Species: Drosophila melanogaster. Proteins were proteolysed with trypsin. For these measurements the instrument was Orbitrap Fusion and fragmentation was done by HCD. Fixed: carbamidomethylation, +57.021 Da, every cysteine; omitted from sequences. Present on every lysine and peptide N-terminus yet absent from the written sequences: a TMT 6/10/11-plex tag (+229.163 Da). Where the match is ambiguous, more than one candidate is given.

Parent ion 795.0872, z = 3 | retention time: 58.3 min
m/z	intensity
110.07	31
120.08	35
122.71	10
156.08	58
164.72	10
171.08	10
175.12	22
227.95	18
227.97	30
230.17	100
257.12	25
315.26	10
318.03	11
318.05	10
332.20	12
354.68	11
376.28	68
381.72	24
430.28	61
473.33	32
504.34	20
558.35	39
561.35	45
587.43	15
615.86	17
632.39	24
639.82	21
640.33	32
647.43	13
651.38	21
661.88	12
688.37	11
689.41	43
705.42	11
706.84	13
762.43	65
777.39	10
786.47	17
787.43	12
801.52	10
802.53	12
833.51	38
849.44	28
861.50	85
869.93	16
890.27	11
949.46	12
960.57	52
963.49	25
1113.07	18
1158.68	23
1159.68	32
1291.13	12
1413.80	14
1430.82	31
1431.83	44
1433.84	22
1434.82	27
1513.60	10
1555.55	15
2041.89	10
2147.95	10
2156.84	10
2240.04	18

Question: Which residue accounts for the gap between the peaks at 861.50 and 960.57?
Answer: The peaks are 99.07 apart, matching valine (V) with residue mass 99.07.

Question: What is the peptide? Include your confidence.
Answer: TVQFGVVSTGSQNCGAGQK
Estimated probability: 0.99

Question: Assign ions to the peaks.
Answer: imm. F = 120.08 | intact tag = 230.17 | int AGQ = 257.12 | y1 = 376.28 | y2 = 504.34 | b3 = 558.35 | y3 = 561.35 | y4 = 632.39 | y5 = 689.41 | b5 = 762.43 | a6 = 833.51 | y6 = 849.44 | b6 = 861.50 | b7 = 960.57 | y7 = 963.49

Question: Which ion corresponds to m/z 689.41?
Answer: m/z 689.41, ion y5, the last 5 residues (GAGQK), charge 1+.

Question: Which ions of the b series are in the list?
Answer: b3, b5, b6 and b7.

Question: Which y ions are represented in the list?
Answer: y1, y2, y3, y4, y5, y6 and y7.

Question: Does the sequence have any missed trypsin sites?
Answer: No site was missed.